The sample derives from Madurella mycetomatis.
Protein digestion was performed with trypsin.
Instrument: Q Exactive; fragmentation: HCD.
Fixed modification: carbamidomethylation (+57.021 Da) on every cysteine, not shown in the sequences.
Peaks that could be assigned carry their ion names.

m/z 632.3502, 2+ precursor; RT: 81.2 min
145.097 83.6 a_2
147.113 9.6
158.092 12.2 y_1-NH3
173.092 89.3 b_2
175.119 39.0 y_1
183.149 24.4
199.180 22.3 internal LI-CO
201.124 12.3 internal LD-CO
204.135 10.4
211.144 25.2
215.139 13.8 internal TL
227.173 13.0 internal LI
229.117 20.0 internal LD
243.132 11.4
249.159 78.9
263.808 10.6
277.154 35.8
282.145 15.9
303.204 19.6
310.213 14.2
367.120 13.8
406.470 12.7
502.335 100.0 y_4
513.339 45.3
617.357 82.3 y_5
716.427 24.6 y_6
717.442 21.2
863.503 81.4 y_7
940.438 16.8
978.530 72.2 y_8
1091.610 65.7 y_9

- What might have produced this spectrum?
  TALDFVDTLIR
Posterior probability: 0.99